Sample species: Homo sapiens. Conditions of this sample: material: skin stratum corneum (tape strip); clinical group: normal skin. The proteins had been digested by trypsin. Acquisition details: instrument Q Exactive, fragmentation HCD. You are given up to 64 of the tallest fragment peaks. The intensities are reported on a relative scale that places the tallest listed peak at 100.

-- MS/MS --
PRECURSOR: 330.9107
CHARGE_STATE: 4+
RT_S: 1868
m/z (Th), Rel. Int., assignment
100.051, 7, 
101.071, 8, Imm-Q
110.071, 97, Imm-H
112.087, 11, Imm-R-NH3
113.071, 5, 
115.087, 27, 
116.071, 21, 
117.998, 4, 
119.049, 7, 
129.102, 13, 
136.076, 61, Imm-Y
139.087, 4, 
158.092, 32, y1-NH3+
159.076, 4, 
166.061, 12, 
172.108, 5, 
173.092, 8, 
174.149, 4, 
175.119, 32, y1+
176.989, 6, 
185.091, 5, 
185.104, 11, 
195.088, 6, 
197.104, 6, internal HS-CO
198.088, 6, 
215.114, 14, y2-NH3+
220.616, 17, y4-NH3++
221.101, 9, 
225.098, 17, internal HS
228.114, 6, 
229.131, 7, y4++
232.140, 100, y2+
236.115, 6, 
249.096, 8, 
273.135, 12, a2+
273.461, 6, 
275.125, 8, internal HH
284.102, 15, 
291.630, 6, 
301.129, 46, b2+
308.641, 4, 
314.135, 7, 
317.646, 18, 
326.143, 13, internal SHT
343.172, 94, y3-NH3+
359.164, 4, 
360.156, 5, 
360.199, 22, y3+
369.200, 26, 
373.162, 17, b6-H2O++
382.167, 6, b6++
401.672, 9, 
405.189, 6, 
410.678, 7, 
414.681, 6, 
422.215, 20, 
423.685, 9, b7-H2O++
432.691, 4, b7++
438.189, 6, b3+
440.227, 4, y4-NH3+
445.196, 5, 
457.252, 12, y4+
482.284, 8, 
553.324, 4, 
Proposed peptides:
1. YHHSHTTPQGR [0.99]
Formula: C56H81N21O17 | Explained intensity: 66% | Backbone bonds with an ion: 7 of 10 | Protein match: Filaggrin (FLG, P20930) | Taxon: Homo sapiens | Neutral mass: 1319.614 Da | Specificity: one end was not made by the enzyme